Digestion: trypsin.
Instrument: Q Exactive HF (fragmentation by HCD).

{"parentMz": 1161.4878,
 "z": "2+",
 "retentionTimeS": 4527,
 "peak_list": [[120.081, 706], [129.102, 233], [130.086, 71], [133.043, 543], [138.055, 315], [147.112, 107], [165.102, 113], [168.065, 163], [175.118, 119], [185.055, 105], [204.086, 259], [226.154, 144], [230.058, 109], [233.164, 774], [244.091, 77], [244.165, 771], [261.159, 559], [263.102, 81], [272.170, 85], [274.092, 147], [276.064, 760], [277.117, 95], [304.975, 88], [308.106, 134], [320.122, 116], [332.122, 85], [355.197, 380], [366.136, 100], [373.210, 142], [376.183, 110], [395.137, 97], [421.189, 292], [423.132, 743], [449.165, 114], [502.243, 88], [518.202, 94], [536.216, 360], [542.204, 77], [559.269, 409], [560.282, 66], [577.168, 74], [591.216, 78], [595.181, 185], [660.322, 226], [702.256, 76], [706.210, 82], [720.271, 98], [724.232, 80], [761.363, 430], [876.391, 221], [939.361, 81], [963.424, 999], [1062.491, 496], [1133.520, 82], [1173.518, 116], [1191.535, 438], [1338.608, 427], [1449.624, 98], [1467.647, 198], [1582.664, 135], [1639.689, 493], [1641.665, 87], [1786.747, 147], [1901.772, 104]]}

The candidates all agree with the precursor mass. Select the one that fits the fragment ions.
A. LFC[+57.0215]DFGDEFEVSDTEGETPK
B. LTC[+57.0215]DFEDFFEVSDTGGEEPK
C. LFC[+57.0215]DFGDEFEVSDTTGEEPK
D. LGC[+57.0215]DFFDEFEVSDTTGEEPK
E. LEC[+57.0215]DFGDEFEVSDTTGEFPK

(C)

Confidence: 0.99
Annotation: y1 at 147.112; y2 at 244.165; y3 at 373.210; y4 at 502.243; y5 at 559.269; y6 at 660.322; y7 at 761.363; y8 at 876.391; y9 at 963.424; y10 at 1062.491; y11 at 1191.535; y12 at 1338.608; y13 at 1467.647; y14 at 1582.664; y15 at 1639.689; y16 at 1786.747; y17 at 1901.772; b2 at 261.159; b3 at 421.189; b4 at 536.216; y1-H2O at 129.102; y1-NH3 at 130.086; y2-H2O at 226.154; y3-H2O at 355.197; y11-H2O at 1173.518; y13-H2O at 1449.624; b4-H2O at 518.202; a2 at 233.164; int(DF) at 263.102; int(C[+57.0215]D) at 276.064; int(EF) at 277.117; int(FC[+57.0215]) at 308.106; int(DFG) at 320.122; int(FEV) at 376.183; int(FC[+57.0215]D) at 423.132; int(FGDE) at 449.165; imm F at 120.081; imm C(cam) at 133.043